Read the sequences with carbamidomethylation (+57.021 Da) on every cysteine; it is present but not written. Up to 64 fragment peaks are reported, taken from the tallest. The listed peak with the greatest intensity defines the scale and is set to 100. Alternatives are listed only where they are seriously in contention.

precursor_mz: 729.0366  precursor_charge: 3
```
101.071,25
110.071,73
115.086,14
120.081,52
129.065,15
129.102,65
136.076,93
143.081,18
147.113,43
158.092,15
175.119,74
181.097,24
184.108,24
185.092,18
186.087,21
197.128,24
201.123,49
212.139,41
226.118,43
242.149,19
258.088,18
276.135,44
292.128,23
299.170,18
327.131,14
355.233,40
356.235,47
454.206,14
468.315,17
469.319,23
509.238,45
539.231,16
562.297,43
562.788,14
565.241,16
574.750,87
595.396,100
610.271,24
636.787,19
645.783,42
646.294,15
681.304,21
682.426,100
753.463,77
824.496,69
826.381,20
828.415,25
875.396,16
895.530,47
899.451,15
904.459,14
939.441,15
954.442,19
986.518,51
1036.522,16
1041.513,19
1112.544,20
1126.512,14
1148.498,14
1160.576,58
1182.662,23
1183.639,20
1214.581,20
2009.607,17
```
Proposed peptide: SDPQHPAASEGAAAAAASPPLLR
Est. probability: 0.90
Alternative assignments: nothing close
Modifications: none
Calculated monoisotopic mass: 2184.0923 Da
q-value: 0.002
Protein's organism: Homo sapiens
Neutral mass: 2184.088 Da
Termini: one end was not made by the enzyme
Order taken from the database: S1-H5, P6-G11, P19-L22
Labelled peaks: imm. Q at 101.07; imm. H at 110.07; y(1)-NH3 at 158.09; y(1) at 175.12; b(11) 2+ at 539.23; b(5) at 565.24; b(12) 2+ at 574.75; y(5) at 595.40; b(13) 2+ at 610.27; b(14)-H2O 2+ at 636.79; b(14) 2+ at 645.78; b(15) 2+ at 681.30; y(6) at 682.43; y(7) at 753.46; y(8) at 824.50; y(9) at 895.53; b(12) at 1148.50

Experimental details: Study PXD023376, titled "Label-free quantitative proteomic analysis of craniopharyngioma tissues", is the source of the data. Species sampled: Homo sapiens. Sample details: material: tumor tissue; clinical group: adamantinomatous craniopharyngioma. Cleavage enzyme: trypsin. Instrument used: Q Exactive Plus. Fragmentation used: HCD.